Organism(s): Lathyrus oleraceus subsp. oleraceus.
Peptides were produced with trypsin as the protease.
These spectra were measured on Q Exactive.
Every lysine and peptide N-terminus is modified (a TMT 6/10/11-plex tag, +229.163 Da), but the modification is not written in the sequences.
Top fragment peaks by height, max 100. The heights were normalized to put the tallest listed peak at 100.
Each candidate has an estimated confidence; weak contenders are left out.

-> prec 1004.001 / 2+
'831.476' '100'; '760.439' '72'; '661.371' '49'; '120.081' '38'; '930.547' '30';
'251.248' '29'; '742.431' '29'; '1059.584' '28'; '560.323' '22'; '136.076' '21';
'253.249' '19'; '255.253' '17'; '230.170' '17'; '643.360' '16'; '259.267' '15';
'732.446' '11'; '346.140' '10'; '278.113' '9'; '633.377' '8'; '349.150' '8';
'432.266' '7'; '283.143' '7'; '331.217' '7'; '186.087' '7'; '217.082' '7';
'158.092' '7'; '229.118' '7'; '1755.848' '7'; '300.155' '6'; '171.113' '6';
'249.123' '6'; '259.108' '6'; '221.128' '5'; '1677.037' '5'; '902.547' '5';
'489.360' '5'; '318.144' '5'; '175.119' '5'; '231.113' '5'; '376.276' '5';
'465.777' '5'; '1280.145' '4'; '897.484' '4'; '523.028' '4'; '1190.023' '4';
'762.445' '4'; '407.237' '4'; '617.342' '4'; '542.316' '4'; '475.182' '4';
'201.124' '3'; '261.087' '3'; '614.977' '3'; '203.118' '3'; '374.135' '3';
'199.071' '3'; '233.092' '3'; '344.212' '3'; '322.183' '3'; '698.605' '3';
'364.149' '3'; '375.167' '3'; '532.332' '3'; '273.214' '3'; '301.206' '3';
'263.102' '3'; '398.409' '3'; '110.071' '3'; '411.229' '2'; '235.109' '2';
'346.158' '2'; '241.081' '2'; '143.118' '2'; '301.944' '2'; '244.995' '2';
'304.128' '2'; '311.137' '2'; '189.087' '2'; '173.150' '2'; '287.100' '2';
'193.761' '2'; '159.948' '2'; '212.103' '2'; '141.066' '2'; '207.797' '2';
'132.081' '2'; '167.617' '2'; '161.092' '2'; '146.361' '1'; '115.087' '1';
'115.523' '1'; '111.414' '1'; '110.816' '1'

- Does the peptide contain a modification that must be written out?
  No, nothing to report.

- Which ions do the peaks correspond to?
  - 161.092: y2 +AA
- 331.217: b1 +T
- 432.266: b2 +T
- 560.323: b3 +Q
- 661.371: b4 +T
- 760.439: b5 +V
- 831.476: b6 +A
- 930.547: b7 +V
- 1059.584: b8 +E
- 542.316: b3-H2O
- 643.360: b4-H2O
- 742.431: b5-H2O
- 532.332: a3
- 633.377: a4
- 732.446: a5
- 902.547: a7
- 143.118: internal VA-CO
- 158.092: internal NA-CO
- 171.113: internal VA
- 186.087: internal NA
- 189.087: internal DT-CO
- 199.071: internal DT-H2O
- 201.124: internal TV
- 217.082: internal DT
- 221.128: internal TF-CO
- 229.118: internal VE
- 231.113: internal TF-H2O
- 235.109: internal FD-CO
- 249.123: internal TF
- 263.102: internal FD
- 278.113: internal YN
- 283.143: internal FY-CO
- 300.155: internal AVE
- 311.137: internal FY
- 346.140: internal FDT-H2O
- 349.150: internal YNA
- 364.149: internal FDT
- 120.081: immonium F
- 136.076: immonium Y
- 230.170: tag ion

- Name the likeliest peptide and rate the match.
  - TTQTVAVEFDTFYNAA: confident, 99%

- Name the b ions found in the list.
  b1, b2, b3, b4, b5, b6, b7 and b8.